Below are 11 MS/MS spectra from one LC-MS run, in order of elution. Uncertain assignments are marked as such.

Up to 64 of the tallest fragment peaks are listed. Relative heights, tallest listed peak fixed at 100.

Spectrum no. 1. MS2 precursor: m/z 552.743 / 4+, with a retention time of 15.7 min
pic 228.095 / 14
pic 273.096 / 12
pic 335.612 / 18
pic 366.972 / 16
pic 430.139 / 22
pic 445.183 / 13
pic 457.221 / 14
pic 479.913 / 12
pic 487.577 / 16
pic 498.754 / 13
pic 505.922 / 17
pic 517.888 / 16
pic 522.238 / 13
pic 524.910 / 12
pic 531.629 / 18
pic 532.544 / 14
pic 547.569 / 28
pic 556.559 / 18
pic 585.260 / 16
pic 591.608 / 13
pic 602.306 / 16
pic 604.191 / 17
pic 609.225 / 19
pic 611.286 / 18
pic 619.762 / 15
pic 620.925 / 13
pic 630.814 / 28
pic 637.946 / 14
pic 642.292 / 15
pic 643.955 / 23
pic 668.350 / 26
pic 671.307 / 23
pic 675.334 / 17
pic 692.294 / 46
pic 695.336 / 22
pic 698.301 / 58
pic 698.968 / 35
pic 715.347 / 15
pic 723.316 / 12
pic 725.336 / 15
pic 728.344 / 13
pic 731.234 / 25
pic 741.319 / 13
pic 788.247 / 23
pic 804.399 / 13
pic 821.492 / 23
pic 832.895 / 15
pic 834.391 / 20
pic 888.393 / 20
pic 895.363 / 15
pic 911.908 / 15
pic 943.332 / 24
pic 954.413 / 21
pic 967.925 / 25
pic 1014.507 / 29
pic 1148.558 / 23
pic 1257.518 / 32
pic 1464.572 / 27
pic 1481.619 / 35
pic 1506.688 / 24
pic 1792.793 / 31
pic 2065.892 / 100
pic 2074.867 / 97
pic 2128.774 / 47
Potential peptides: no peptide assigned

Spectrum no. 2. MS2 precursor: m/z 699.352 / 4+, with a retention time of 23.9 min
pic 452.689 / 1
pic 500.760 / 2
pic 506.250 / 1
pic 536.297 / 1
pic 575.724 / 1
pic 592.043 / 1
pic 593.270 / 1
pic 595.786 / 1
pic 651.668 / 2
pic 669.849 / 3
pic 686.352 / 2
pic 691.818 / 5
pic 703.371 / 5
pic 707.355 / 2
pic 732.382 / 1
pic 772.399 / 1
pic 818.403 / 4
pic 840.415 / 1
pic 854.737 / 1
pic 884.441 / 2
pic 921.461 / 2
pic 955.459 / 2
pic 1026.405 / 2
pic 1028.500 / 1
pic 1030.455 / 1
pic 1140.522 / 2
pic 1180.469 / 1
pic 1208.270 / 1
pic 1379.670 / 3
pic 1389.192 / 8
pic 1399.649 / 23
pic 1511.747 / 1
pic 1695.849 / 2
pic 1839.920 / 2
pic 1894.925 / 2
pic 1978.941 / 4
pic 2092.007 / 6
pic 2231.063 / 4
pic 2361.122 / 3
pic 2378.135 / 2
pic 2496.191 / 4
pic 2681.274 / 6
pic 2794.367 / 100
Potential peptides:
- LGQGAHHAAGQAGKELQNAHN(+0.98)GVNQASK: 90%
Calculated monoisotopic mass: 2793.3655 Da
Assignments: [(2794.367, "precursor+"), (2681.274, "y27+"), (2092.007, "b21+"), (703.371, "y7+"), (2496.191, "y25+"), (818.403, "y8+"), (2231.063, "y22+"), (1140.522, "y11+"), (1695.849, "y16+"), (955.459, "y9+"), (1894.925, "y18+"), (707.355, "b15++"), (1839.920, "b19+"), (686.352, "y7-NH3+"), (1028.500, "b11+"), (506.250, "b11-NH3++"), (772.399, "b8+")]

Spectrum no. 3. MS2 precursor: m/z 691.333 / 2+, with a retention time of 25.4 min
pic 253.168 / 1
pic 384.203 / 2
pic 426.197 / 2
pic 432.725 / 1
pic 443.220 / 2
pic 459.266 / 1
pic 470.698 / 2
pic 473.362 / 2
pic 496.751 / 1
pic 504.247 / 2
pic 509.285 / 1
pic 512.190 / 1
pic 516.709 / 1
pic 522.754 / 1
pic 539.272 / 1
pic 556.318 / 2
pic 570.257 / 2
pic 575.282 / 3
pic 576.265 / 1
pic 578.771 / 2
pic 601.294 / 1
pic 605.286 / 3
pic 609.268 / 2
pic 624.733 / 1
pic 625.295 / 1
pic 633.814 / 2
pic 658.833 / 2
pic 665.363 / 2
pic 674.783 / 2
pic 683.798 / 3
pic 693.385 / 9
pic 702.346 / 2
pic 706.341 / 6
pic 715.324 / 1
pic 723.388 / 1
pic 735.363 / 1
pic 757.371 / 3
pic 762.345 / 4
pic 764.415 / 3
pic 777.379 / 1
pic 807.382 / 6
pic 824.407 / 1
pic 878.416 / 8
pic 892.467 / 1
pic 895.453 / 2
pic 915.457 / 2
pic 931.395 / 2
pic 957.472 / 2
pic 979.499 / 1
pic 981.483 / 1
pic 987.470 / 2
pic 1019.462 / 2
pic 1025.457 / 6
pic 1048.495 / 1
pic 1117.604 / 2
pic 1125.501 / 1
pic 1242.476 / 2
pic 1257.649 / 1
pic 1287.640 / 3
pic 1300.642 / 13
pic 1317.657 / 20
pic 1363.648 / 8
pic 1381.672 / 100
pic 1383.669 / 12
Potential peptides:
- DKIM(+15.99)ATTIDN(+0.98)SR: 75%
- another sequence or form: 25%
Assignments: [(878.416, "y8+"), (807.382, "y7+"), (706.341, "y6+"), (1025.457, "y9+"), (575.282, "b5+"), (605.286, "y5+"), (633.814, "y11++"), (987.470, "b9-H2O+"), (504.247, "b4+"), (777.379, "b7+")]

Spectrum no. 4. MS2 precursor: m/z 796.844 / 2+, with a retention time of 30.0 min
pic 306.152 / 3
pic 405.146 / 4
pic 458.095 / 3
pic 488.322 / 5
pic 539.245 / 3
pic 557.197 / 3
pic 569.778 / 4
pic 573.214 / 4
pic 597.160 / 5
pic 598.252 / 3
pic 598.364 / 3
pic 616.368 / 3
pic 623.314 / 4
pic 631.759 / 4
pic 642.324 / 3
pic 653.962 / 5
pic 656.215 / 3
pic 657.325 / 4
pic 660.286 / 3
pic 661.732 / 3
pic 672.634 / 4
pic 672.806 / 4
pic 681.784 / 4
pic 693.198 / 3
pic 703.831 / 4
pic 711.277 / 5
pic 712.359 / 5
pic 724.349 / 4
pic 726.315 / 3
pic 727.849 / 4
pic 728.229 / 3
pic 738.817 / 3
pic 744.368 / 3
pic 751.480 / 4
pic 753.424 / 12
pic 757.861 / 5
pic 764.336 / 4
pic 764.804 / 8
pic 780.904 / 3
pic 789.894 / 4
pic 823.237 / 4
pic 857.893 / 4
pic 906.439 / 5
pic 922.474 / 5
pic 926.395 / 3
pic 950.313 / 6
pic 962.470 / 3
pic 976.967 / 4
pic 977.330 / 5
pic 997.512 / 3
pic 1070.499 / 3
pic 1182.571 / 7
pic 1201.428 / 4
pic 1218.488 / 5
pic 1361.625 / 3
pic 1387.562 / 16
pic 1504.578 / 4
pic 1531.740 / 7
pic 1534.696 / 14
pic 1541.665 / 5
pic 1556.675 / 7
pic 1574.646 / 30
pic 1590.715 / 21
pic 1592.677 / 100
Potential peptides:
- VDNDENEHQLSLR plus an aluminium ion in place of three protons (+23.958 Da), site not determined: 40%
- another sequence or form: 60%
Assignments: [(753.424, "y6+"), (488.322, "y4+"), (977.330, "b8+"), (906.439, "y7+"), (1201.428, "b10-NH3+"), (573.214, "b5+"), (823.237, "b7-NH3+"), (598.364, "y5-H2O+"), (616.368, "y5+")]

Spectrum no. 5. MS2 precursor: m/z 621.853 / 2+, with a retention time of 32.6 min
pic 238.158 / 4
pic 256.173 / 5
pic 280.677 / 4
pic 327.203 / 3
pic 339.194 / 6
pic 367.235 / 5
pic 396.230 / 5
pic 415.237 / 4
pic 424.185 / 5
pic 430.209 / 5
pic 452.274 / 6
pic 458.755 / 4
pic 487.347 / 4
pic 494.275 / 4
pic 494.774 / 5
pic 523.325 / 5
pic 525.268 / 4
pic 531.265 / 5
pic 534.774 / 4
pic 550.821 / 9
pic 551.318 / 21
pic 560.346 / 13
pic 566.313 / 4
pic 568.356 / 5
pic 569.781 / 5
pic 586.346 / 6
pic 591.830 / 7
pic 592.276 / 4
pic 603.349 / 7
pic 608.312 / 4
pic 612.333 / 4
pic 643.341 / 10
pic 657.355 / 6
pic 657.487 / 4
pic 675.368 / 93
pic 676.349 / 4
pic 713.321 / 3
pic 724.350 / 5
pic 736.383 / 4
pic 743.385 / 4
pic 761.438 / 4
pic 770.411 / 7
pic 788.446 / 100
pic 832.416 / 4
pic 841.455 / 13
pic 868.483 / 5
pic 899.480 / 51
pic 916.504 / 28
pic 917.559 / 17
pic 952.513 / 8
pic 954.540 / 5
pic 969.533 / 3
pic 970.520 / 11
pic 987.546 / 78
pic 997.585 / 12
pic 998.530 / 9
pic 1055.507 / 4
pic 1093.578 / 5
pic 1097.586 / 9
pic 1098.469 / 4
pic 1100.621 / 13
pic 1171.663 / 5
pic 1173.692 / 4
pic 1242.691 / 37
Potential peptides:
- AAIAQLN(+0.98)GKEVK: 99%
Calculated monoisotopic mass: 1241.6980 Da
Assignments: [(788.446, "y7+"), (675.368, "y6+"), (987.546, "y9+"), (899.480, "y8-NH3+"), (916.504, "y8+"), (551.318, "b6-NH3+"), (1100.621, "y10+"), (560.346, "y5+"), (970.520, "y9-NH3+"), (550.821, "y10++"), (586.346, "y11++"), (657.355, "y6-H2O+"), (868.483, "b9+"), (568.356, "b6+"), (1171.663, "y11+"), (458.755, "y8++"), (238.158, "b3-H2O+"), (494.275, "y9++"), (969.533, "y9-H2O+"), (327.203, "b4+")]

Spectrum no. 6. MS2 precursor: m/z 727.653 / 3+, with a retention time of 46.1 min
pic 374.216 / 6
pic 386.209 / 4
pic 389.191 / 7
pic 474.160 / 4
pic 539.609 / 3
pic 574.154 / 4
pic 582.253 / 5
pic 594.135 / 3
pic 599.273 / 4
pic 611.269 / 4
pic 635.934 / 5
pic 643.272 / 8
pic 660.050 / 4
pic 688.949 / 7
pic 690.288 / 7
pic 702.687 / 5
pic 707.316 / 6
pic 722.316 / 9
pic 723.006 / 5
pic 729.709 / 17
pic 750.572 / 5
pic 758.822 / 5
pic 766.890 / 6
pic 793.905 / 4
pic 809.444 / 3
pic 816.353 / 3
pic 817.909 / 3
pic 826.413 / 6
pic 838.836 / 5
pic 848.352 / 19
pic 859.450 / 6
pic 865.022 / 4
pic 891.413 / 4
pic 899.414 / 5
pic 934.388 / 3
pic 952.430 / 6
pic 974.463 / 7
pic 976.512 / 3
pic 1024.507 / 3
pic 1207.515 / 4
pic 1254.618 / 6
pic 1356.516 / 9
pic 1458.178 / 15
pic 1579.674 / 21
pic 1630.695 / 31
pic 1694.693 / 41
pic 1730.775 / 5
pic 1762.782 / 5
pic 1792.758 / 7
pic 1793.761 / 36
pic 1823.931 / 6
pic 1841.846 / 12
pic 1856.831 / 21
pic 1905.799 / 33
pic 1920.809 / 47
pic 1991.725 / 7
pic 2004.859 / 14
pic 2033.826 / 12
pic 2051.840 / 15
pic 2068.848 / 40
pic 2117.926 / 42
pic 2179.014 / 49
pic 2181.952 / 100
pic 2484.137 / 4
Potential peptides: none found

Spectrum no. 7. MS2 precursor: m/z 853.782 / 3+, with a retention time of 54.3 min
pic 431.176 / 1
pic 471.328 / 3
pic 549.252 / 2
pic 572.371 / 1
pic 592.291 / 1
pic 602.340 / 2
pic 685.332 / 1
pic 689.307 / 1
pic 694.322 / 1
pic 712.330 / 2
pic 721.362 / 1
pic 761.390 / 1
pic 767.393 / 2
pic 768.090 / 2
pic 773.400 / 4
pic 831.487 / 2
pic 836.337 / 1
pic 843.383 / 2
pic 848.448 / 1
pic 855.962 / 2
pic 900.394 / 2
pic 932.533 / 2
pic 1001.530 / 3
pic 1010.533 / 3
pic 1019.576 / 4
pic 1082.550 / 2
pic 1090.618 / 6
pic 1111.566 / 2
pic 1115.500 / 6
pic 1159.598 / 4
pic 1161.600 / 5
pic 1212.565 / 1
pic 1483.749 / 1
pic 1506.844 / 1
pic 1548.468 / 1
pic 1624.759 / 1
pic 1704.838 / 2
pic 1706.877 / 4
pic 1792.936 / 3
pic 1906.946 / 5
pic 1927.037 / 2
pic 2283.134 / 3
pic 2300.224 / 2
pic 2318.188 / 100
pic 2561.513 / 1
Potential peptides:
- LQPGGSLNANTSN(+0.98)TIASTSATTPVKK: 40%
- LQPGGSLNAN(+0.98)TSNTIASTSATTPVKK: 40%
- LQPGGSLN(+0.98)ANTSNTIASTSATTPVKK: 5%
- another sequence or form: 15%
Assignments, taking the likeliest candidate: [(2318.188, "y24+"), (1090.618, "y11+"), (1906.946, "y19+"), (1019.576, "y10+"), (773.400, "y24+++"), (1159.598, "y24++"), (1792.936, "y18+"), (471.328, "y4+"), (1001.530, "y20-H2O++"), (1010.533, "y20++"), (1082.550, "y22++"), (831.487, "y8+"), (1704.838, "y17-NH3+"), (767.393, "b8+"), (602.340, "y12++"), (932.533, "y9+"), (572.371, "y5+")]

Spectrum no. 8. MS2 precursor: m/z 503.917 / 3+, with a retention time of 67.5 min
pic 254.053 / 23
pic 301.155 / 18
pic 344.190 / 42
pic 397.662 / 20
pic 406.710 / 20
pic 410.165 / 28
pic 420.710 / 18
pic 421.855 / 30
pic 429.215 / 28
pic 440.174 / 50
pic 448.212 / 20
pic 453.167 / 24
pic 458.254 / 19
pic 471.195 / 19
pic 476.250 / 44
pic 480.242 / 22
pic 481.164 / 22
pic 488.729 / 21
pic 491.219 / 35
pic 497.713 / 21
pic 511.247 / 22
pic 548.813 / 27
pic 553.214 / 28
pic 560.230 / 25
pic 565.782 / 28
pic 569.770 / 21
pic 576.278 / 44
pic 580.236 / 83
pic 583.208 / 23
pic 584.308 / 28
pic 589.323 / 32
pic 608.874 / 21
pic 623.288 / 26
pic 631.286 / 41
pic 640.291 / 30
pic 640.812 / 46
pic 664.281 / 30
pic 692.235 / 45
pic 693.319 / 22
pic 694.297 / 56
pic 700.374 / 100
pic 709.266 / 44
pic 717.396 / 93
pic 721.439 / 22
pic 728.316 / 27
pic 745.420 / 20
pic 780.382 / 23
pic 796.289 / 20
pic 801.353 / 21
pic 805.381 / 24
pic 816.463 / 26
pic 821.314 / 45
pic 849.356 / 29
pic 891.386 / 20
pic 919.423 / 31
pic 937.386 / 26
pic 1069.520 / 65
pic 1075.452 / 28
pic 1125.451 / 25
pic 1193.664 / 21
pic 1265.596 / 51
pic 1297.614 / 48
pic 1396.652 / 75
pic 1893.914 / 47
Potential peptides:
- LVEVGGDVQLDSVR with an aluminium ion in place of three protons (+23.958 Da) (unlocalised): 40%
- another sequence or form: 60%
Assignments: [(700.374, "y6-NH3+"), (717.396, "y6+"), (1396.652, "y13+"), (694.297, "b7+"), (1297.614, "y12+"), (576.278, "y11-NH3++"), (476.250, "y4+"), (344.190, "y3-NH3+"), (589.323, "y5+"), (640.291, "y12-H2O++"), (816.463, "y7+")]

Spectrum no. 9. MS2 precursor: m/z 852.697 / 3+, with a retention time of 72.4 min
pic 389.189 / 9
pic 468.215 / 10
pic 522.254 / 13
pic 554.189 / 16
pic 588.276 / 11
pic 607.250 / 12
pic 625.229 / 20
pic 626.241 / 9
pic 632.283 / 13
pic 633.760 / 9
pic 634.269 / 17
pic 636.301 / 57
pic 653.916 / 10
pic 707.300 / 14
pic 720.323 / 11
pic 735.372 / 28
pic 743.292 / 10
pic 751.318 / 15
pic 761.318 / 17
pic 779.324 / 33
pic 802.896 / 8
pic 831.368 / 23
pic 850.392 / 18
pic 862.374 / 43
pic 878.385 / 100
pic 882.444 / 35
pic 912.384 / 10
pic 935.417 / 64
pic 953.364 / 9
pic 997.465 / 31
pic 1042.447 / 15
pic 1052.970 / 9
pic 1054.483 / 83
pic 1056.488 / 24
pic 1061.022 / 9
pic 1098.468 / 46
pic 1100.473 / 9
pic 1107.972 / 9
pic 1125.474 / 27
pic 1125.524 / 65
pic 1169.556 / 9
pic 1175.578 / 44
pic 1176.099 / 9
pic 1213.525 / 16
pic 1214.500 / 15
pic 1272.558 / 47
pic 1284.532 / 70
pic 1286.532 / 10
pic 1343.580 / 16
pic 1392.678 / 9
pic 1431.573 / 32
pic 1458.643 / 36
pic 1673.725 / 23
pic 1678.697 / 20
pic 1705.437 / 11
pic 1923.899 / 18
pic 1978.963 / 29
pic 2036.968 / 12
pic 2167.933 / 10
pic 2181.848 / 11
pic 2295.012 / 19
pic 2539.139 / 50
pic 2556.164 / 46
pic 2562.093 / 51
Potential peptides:
- IMQSSSEVGYDAM(+31.99)AGDFVNM(+15.99)VEK: 40%
- another sequence or form: 60%
Assignments: [(1054.483, "y9+"), (1125.524, "y10+"), (636.301, "y5+"), (882.444, "y7+"), (1431.573, "b13+"), (997.465, "y8+"), (735.372, "y6+"), (831.368, "precursor-CH4SO+++"), (522.254, "y4+"), (2181.848, "b20+")]

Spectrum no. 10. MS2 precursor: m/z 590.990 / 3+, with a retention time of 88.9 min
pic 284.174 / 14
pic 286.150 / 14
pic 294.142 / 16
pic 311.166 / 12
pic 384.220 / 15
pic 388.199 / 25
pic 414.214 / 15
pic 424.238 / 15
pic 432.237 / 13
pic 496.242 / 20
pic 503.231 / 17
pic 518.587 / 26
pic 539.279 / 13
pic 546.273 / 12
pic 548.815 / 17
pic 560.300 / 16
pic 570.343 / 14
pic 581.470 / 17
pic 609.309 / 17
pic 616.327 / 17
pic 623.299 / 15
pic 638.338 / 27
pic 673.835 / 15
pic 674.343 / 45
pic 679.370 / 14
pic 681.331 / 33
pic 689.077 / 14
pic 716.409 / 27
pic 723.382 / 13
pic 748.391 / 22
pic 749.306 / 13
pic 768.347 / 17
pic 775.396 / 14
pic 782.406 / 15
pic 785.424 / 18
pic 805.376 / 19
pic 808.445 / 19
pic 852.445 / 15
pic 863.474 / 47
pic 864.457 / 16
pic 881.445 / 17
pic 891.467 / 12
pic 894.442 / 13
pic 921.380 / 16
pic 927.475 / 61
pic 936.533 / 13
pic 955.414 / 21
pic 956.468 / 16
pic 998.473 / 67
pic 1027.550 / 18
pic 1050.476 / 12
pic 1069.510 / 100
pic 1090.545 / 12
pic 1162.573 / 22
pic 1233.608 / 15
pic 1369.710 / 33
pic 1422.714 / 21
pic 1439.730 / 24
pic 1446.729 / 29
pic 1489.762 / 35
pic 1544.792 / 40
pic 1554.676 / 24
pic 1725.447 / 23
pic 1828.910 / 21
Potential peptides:
- ILVVNAAYFVGKWM(+31.99)K: 15%
- ILVVNAAYFVGKW(+31.99)MK: 10%
- another sequence or form: 75%
Assignments, taking the likeliest candidate: [(927.475, "y7+"), (1544.792, "y13+"), (681.331, "y5+"), (673.835, "y11++"), (1090.545, "y8+")]

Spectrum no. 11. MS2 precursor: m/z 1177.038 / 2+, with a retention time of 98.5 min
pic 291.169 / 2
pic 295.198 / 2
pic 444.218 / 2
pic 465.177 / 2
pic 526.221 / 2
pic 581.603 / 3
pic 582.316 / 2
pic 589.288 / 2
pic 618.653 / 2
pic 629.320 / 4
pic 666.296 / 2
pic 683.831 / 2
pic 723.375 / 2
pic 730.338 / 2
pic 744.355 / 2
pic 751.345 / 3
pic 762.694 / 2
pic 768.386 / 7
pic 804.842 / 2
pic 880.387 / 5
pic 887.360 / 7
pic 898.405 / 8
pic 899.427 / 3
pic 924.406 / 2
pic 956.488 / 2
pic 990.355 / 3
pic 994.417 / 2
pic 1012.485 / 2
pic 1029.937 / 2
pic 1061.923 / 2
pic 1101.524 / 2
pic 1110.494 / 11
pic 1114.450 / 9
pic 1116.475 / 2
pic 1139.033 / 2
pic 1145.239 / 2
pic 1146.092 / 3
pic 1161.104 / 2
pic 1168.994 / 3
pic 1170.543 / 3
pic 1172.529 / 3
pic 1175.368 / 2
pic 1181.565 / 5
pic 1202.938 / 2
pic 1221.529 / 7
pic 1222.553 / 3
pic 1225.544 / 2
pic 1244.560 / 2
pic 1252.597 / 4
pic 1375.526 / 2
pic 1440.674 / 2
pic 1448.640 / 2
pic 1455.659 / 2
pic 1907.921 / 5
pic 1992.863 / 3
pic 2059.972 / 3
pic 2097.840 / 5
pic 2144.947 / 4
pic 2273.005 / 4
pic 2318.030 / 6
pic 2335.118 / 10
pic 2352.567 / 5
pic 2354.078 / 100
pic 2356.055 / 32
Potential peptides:
- DSQNPLLM(+15.99)WAAPDPATGQN(+0.98)GPR: 15%
- DSQNPLLMW(+15.99)AAPDPATGQN(+0.98)GPR: 15%
- another sequence or form: 70%
Assignments, taking the likeliest candidate: [(898.405, "b8-NH3+"), (768.386, "b7+"), (1181.565, "y12+"), (1252.597, "y13+"), (1172.529, "b10+"), (1101.524, "b9+"), (444.218, "y4+"), (730.338, "y7+"), (1455.659, "b13+"), (1225.544, "b11-H2O+")]

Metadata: Organism of origin: Homo sapiens. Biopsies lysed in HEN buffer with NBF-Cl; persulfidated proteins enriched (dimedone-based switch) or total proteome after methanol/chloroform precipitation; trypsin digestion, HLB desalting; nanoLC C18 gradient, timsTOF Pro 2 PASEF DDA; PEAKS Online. Protease: trypsin. The experiment used timsTOF Pro 2 as its mass spectrometer.